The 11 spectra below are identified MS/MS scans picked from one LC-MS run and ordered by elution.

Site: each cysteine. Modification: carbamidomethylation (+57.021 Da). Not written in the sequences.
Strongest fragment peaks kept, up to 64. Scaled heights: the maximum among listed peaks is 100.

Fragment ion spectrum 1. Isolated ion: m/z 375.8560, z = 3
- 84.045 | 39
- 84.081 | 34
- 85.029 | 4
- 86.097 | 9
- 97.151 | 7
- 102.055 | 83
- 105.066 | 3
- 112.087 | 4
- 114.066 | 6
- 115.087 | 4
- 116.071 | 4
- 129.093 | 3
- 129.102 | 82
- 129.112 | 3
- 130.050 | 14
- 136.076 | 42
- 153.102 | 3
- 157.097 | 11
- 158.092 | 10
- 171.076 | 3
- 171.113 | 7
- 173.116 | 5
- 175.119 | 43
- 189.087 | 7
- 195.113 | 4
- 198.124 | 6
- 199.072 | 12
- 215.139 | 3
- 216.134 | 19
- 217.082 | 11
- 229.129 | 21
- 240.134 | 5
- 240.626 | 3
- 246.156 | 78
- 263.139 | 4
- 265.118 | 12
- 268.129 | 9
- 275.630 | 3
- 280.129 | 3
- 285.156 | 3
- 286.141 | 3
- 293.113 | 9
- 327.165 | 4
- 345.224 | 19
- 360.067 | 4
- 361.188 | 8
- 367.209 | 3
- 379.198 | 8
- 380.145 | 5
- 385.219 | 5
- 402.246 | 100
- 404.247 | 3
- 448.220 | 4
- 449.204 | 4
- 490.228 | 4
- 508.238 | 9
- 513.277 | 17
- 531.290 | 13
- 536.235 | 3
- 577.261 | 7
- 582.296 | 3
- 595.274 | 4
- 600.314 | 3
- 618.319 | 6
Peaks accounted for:
  175.119 y1
  246.156 y2
  345.224 y3
  173.116 y3^2
  402.246 y4
  531.290 y5
  618.319 y6
  216.134 b2
  379.198 b3
  508.238 b4
  595.274 b5
  158.092 y1-NH3
  229.129 y2-NH3
  385.219 y4-NH3
  513.277 y5-H2O
  600.314 y6-H2O
  198.124 b2-H2O
  361.188 b3-H2O
  490.228 b4-H2O
  577.261 b5-H2O
  129.102 internal GV-CO
  157.097 internal GV
  171.113 internal VA
  189.087 internal ES-CO
  199.072 internal ES-H2O
  217.082 internal ES
  265.118 internal YE-CO
  268.129 internal EGV-H2O
  286.141 internal EGV
  293.113 internal YE
  380.145 internal YES
  84.045 E-H2O immonium
  84.081 K-NH3 immonium
  102.055 E immonium
  112.087 R-NH3 immonium
  129.112 R immonium
  136.076 Y immonium
Match: SKYESEGVAR
ID confidence: 98%
Elemental formula: C47H76N14O18
Precursor mass error: -0.0 ppm
Matched intensity: 87%
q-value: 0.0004
Protein: Myosin heavy chain isoform L (Mhc, A0A1B1NJ80)
Measured neutral mass: 1124.546 Da

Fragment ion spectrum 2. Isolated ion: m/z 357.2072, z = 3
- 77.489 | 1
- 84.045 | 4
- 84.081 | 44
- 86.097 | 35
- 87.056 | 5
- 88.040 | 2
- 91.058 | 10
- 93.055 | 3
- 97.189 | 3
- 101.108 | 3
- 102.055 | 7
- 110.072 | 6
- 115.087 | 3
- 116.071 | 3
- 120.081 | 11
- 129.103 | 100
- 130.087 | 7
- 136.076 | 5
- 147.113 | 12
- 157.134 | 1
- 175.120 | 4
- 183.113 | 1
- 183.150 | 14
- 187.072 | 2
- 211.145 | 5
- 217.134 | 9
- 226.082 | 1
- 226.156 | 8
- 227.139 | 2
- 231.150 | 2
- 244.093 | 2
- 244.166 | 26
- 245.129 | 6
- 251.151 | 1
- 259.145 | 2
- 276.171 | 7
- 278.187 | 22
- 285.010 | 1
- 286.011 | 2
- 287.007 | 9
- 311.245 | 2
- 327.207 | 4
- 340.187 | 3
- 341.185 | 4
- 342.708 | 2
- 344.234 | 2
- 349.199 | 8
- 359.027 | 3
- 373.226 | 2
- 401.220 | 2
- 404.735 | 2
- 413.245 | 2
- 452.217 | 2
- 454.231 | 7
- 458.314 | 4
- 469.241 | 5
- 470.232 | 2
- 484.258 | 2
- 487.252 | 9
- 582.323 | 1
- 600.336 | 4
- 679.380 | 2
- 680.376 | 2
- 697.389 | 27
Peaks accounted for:
  147.113 y1
  244.166 y2
  487.252 y4
  600.336 y5
  697.389 y6
  349.199 y6^2
  413.245 y7^2
  245.129 b2
  373.226 b3
  129.103 y1-H2O
  130.087 y1-NH3
  226.156 y2-H2O
  227.139 y2-NH3
  341.185 y3-NH3
  469.241 y4-H2O
  582.323 y5-H2O
  679.380 y6-H2O
  404.735 y7-NH3^2
  217.134 a2
  340.187 internal PIE
  454.231 internal PIEN
  84.045 E-H2O immonium
  84.081 K-NH3 immonium
  86.097 L/I immonium
  87.056 N immonium
  101.108 K immonium
  102.055 E immonium
  120.081 F immonium
Match: PFKPIENPK
ID confidence: 99%
Elemental formula: C51H80N12O13
Precursor mass error: +2.8 ppm
Matched intensity: 72%
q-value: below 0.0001
Protein: LIM zinc-binding domain-containing protein (GEV33_013771, A0A8J6L7Q2)
Measured neutral mass: 1068.600 Da

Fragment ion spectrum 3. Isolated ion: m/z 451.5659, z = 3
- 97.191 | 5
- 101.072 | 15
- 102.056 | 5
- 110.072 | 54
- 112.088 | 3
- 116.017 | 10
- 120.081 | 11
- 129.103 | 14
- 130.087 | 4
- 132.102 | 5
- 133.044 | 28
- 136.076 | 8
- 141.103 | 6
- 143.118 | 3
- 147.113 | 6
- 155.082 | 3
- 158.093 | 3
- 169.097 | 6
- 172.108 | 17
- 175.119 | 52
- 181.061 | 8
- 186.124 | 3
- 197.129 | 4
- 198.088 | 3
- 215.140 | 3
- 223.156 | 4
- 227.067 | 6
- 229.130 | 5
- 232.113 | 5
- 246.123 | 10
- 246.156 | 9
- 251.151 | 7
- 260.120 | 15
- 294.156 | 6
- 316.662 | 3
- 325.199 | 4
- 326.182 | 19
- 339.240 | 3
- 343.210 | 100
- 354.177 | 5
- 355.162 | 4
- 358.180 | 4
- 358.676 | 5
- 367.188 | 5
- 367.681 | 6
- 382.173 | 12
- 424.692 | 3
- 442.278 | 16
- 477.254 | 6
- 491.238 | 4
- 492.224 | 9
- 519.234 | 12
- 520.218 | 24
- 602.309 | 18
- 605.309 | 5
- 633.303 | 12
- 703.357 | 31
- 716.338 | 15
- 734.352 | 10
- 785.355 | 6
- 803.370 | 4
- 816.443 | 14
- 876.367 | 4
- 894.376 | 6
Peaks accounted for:
  175.119 y1
  246.156 y2
  343.210 y3
  172.108 y3^2
  442.278 y4
  602.309 y5
  703.357 y6
  816.443 y7
  477.254 y8^2
  158.093 y1-NH3
  229.130 y2-NH3
  325.199 y3-H2O
  326.182 y3-NH3
  227.067 b2-NH3
  382.173 b4-H2O
  519.234 b5-H2O
  520.218 b5-NH3
  260.120 b5-H2O^2
  633.303 b6-NH3
  316.662 b6-H2O^2
  734.352 b7-NH3
  367.188 b7-H2O^2
  367.681 b7-NH3^2
  894.376 b8-NH3
  101.072 a1
  141.103 internal PA-CO
  169.097 internal PA
  197.129 internal VP
  215.140 internal LT
  223.156 internal HL-CO
  251.151 internal HL
  294.156 internal GVH
  110.072 H immonium
  112.088 R-NH3 immonium
  133.044 C(cam) immonium
Match: QDGVHLTCVPAR
ID confidence: 99%
Elemental formula: C56H93N19O18S
Precursor mass error: +6.8 ppm
Matched intensity: 75%
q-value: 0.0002
Protein: Transferrin (Tsf, A0A2Z6FI57)
Measured neutral mass: 1351.676 Da

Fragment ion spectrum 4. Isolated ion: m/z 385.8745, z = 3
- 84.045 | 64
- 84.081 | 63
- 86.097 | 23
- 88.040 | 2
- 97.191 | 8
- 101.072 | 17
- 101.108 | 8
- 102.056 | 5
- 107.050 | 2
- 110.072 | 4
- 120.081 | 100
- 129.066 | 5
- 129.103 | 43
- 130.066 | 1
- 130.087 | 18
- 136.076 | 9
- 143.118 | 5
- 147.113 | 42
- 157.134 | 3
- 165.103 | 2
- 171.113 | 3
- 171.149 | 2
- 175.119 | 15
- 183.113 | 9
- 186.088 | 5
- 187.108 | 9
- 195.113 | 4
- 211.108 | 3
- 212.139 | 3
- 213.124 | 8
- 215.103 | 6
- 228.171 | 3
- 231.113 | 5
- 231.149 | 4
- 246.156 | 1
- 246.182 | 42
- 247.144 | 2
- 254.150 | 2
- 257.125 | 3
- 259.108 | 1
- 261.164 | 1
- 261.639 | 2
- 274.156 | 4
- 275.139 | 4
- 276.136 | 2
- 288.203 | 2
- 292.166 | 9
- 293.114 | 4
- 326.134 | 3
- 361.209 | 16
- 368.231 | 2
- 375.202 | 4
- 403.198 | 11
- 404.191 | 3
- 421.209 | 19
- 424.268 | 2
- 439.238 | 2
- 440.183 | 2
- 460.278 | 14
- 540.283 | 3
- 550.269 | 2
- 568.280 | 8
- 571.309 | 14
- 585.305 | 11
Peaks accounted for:
  147.113 y1
  246.182 y2
  361.209 y3
  460.278 y4
  292.166 b2
  421.209 b3
  211.108 b3^2
  568.280 b4
  129.103 y1-H2O
  130.087 y1-NH3
  228.171 y2-H2O
  571.309 y5-NH3
  274.156 b2-H2O
  275.139 b2-NH3
  403.198 b3-H2O
  550.269 b4-H2O
  101.108 a1
  540.283 a4
  187.108 internal VD-CO
  215.103 internal VD
  276.136 internal FQ
  293.114 internal YE
  375.202 internal FQV
  440.183 internal YEF
  84.045 E-H2O immonium
  84.081 K-NH3 immonium
  88.040 D immonium
  101.072 Q immonium
  102.056 E immonium
  120.081 F immonium
  136.076 Y immonium
Match: KYEFQVDVK
ID confidence: 99%
Elemental formula: C54H82N12O16
Precursor mass error: +3.9 ppm
Matched intensity: 79%
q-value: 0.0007
Protein: Apolipophorins (Q9U943)
Measured neutral mass: 1154.602 Da

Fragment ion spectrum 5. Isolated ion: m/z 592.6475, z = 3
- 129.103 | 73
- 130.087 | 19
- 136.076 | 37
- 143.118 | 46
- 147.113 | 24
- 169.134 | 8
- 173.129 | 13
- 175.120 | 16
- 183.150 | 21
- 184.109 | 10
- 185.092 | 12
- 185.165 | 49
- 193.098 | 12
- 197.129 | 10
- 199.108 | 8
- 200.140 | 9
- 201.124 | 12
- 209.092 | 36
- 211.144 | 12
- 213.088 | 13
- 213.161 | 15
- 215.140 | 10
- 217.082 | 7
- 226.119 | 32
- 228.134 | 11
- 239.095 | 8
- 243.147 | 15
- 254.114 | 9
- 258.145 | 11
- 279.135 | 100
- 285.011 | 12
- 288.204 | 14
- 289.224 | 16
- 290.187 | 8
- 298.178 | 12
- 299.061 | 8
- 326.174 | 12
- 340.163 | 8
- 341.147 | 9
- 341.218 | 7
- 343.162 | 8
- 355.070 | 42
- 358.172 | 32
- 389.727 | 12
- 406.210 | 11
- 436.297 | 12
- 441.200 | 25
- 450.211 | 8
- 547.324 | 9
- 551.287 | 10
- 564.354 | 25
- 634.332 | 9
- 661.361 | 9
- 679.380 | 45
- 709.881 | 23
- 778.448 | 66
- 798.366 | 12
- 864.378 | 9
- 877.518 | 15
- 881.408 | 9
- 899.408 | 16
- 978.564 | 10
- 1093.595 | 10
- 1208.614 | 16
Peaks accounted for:
  147.113 y1
  679.380 y5
  778.448 y6
  389.727 y6^2
  877.518 y7
  661.361 y11^2
  899.408 b8
  129.103 y1-H2O
  130.087 y1-NH3
  209.092 b2-H2O
  199.108 a2
  136.076 Y immonium
Match: EPDITLDDVVYRNVK
ID confidence: 90%
Elemental formula: C78H126N20O27
Precursor mass error: +5.9 ppm
Matched intensity: 30%
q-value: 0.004
Protein: Supervillin (GEV33_010094, A0A8J6HE27)
Measured neutral mass: 1774.921 Da

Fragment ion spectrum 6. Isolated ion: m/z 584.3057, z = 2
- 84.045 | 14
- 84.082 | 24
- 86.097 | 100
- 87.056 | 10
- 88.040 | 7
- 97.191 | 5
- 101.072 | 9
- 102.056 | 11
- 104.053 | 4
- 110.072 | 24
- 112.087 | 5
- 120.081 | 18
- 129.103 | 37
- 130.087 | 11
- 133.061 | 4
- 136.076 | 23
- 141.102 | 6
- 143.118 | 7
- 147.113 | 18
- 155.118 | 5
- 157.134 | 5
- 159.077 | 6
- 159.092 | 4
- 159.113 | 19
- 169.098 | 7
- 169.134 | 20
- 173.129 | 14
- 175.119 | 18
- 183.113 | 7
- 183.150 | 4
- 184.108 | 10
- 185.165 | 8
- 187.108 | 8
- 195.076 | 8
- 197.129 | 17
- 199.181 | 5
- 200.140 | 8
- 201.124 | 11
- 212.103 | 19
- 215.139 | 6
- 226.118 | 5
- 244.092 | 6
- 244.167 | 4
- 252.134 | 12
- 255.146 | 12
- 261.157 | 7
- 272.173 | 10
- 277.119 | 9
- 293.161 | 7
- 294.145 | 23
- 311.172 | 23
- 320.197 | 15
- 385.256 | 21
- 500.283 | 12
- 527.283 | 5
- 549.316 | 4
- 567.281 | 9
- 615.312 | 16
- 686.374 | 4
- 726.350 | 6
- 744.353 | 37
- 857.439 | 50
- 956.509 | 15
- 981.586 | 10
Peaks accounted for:
  175.119 y1
  272.173 y2
  385.256 y3
  500.283 y4
  615.312 y5
  744.353 y6
  857.439 y7
  956.509 y8
  527.283 y9^2
  212.103 b2
  311.172 b3
  255.146 y2-NH3
  726.350 y6-H2O
  195.076 b2-NH3
  293.161 b3-H2O
  294.145 b3-NH3
  87.056 a1
  184.108 a2
  169.134 internal PV-CO
  197.129 internal PV
  84.045 E-H2O immonium
  86.097 L/I immonium
  88.040 D immonium
  102.056 E immonium
  112.087 R-NH3 immonium
Match: NPVIEDDLPR
ID confidence: 99%
Elemental formula: C50H82N14O18
Precursor mass error: +3.2 ppm
Matched intensity: 55%
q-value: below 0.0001
Protein: Fatty acid synthase 3 (FAS3, A0A7H1RHJ9)
Measured neutral mass: 1166.597 Da

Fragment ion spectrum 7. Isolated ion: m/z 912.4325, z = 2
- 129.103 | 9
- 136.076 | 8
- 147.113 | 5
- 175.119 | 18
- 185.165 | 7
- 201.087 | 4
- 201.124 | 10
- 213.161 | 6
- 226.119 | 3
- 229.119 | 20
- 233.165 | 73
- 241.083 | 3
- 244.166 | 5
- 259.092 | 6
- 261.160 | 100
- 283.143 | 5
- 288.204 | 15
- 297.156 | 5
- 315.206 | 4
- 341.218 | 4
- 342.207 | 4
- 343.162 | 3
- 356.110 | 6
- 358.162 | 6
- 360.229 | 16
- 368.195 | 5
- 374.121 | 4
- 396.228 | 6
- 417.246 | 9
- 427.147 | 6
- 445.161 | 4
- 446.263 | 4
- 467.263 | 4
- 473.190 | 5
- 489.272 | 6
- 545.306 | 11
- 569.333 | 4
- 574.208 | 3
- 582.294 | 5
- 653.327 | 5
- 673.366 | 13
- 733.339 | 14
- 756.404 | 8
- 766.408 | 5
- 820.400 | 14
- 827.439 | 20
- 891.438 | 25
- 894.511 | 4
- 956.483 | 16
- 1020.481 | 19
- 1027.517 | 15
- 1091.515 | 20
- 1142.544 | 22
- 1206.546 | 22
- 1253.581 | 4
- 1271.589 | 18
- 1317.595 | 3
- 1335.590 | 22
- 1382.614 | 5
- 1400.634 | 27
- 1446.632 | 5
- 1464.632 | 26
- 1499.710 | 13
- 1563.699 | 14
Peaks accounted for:
  175.119 y1
  288.204 y2
  417.246 y3
  545.306 y4
  673.366 y5
  820.400 y6
  891.438 y7
  1020.481 y8
  1091.515 y9
  1206.546 y10
  1335.590 y11
  1464.632 y12
  1563.699 y13
  261.160 b2
  360.229 b3
  489.272 b4
  733.339 b6
  756.404 y6-CH4SO
  827.439 y7-CH4SO
  956.483 y8-CH4SO
  1027.517 y9-CH4SO
  1142.544 y10-CH4SO
  1271.589 y11-CH4SO
  1400.634 y12-CH4SO
  1446.632 y12-H2O
  1499.710 y13-CH4SO
  233.165 a2
  185.165 internal LV-CO
  201.087 internal AE
  201.124 internal VE-CO
  213.161 internal LV
  229.119 internal VE
  241.083 internal EE-H2O
  259.092 internal EE
  356.110 internal EED-H2O
  358.162 internal VEE
  374.121 internal EED
  445.161 internal EEDA
  473.190 internal VEED
Match: FLVEEDAEAM(+15.99)QQELR
ID confidence: 99%
Elemental formula: C77H122N20O29S
Precursor mass error: +5.3 ppm
Matched intensity: 85%
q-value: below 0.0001
Measured neutral mass: 1822.850 Da

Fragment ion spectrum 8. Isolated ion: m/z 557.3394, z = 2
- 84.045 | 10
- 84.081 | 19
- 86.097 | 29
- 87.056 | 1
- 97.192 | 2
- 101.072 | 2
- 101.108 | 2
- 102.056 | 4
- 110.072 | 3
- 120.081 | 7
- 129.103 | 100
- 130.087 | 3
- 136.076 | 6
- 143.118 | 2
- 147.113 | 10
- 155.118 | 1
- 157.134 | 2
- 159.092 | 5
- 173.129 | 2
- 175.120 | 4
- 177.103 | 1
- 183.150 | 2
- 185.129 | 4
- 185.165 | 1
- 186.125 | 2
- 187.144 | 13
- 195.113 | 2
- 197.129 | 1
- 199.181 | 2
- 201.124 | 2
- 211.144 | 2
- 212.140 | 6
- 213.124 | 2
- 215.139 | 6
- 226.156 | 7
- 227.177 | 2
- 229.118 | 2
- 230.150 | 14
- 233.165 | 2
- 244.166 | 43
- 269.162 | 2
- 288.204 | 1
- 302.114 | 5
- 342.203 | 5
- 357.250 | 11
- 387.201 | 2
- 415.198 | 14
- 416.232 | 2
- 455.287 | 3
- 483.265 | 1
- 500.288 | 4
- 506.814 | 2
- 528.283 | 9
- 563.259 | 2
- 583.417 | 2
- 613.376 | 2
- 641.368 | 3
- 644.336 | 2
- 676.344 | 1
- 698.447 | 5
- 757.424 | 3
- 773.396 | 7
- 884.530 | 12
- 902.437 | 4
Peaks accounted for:
  147.113 y1
  244.166 y2
  357.250 y3
  583.417 y5
  698.447 y6
  884.530 y7
  506.814 y8^2
  230.150 b2
  416.232 b3
  644.336 b5
  757.424 b6
  129.103 y1-H2O
  130.087 y1-NH3
  226.156 y2-H2O
  212.140 b2-H2O
  213.124 b2-NH3
  342.203 internal DLI
  415.198 internal WDL
  455.287 internal DLIL
  528.283 internal WDLI
  84.081 K-NH3 immonium
  86.097 L/I immonium
  101.108 K immonium
  159.092 W immonium
Match: TKWDLILPK
ID confidence: 99%
Elemental formula: C54H88N12O13
Precursor mass error: +4.4 ppm
Matched intensity: 72%
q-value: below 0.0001
Protein: Apolipophorins (Q9U943)
Measured neutral mass: 1112.664 Da

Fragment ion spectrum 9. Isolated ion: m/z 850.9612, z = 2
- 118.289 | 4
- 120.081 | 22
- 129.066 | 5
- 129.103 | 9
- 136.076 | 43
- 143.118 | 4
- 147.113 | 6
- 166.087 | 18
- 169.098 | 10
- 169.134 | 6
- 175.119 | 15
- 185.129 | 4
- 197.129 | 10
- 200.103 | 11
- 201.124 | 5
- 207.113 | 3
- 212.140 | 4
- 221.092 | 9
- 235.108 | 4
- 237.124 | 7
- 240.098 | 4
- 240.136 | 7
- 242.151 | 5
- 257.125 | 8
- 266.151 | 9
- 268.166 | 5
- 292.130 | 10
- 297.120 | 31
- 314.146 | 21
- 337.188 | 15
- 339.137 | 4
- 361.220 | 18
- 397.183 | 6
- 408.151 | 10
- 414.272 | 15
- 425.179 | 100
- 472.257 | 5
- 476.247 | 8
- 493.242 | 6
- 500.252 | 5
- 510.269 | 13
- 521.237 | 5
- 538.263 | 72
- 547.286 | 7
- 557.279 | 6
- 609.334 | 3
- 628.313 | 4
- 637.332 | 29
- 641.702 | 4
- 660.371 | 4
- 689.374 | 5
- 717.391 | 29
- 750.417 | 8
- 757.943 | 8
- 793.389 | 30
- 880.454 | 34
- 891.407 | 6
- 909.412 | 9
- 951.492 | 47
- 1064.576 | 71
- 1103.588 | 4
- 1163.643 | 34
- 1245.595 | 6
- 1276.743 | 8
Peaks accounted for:
  175.119 y1
  361.220 y3
  476.247 y4
  547.286 y5
  660.371 y6
  717.391 y7
  880.454 y8
  951.492 y9
  1064.576 y10
  1163.643 y11
  297.120 b3
  425.179 b4
  538.263 b5
  637.332 b6
  750.417 b7
  408.151 b4-NH3
  521.237 b5-NH3
  397.183 a4
  510.269 a5
  609.334 a6
  185.129 internal LA
  207.113 internal AY-CO
  221.092 internal YG
  235.108 internal AY
  242.151 internal QL
  257.125 internal QQ
  292.130 internal AYG
  314.146 internal GQQ
  136.076 Y immonium
Match: (-17.03)-QGQQLVLAYGLADSVR
ID confidence: 99%
Elemental formula: C75H121N21O24
Precursor mass error: +10.9 ppm
Matched intensity: 70%
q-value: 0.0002
Protein: Vitellogenin B (A0A4Y5R7W2)
Measured neutral mass: 1699.908 Da

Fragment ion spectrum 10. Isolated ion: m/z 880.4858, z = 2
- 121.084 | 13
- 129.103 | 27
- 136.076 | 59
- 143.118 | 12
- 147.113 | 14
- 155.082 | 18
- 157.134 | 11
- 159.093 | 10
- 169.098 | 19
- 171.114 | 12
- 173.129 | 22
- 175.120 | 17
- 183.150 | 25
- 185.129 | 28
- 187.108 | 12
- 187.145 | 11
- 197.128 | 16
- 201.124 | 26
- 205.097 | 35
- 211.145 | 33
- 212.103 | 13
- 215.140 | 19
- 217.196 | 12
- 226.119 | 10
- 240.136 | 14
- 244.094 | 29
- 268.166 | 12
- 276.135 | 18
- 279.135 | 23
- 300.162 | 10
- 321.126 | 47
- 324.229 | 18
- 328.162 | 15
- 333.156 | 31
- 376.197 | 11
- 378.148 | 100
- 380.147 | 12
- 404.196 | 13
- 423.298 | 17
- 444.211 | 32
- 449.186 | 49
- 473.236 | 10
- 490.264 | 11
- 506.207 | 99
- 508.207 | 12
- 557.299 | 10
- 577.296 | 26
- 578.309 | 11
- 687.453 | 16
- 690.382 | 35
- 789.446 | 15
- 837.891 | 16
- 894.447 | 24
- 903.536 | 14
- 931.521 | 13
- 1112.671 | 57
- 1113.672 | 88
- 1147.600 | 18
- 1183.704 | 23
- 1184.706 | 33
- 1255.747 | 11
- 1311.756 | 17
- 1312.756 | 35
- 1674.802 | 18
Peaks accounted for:
  147.113 y1
  490.264 y4
  577.296 y5
  690.382 y6
  789.446 y7
  1112.671 y10
  1183.704 y11
  1311.756 y13
  321.126 b2
  378.148 b3
  449.186 b4
  506.207 b5
  129.103 y1-H2O
  473.236 y4-NH3
  240.136 internal AAP
  276.135 internal FGA
  324.229 internal PIL
  333.156 internal FGAG
  423.298 internal PILV
Match: (+42.01)-MFGAGAAPILVLSQNTK
ID confidence: 99%
Elemental formula: C79H130N20O23S
Precursor mass error: +13.2 ppm
Matched intensity: 41%
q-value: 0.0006
Protein: T-complex protein 1 subunit gamma (tcp1-gamma, V5RDL0)
Measured neutral mass: 1758.957 Da

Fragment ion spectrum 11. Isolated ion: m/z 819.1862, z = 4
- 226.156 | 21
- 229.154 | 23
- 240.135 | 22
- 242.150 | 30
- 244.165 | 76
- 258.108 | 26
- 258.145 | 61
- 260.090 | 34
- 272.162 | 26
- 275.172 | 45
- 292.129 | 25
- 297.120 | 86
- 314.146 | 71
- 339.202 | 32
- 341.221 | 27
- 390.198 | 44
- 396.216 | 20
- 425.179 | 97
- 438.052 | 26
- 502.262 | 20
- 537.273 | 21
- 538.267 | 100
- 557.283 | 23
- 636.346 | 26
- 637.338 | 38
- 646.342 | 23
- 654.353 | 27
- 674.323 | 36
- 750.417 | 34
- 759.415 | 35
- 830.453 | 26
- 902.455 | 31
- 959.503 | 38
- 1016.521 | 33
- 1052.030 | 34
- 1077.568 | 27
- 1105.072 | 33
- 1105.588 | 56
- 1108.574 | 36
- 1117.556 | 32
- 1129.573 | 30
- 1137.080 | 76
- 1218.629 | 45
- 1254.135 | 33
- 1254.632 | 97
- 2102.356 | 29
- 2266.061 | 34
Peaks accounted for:
  275.172 y2
  390.198 y3
  537.273 y4
  674.323 y5
  1016.521 y17^2
  1052.030 y18^2
  1108.574 y19^2
  1137.080 y20^2
  1218.629 y21^2
  1254.135 y22^2
  314.146 b3
  654.353 b6
  258.145 y2-NH3
  297.120 b3-NH3
  425.179 b4-NH3
  538.267 b5-NH3
  636.346 b6-H2O
  637.338 b6-NH3
  750.417 b7-NH3
  1105.072 b21-H2O^2
  1105.588 b21-NH3^2
  242.150 internal QL
  292.129 internal AYG
  341.221 internal QLV
  1254.632 y22^2 isotope
Match: QGQQLVLAYGLADSVRVEIADLIM(+15.99)HFDQK
ID confidence: 90%
Elemental formula: C145H233N39O45S
Precursor mass error: +9.0 ppm
Matched intensity: 65%
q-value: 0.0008
Protein: Vitellogenin B (A0A4Y5R7W2)
Measured neutral mass: 3272.716 Da

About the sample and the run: Six edible insect species were profiled by nanoflow LC-MS/MS to build homology-based protein databases and detect allergens. The design compares species rather than treatments. Protein cleavage by trypsin. Run on Q Exactive HF.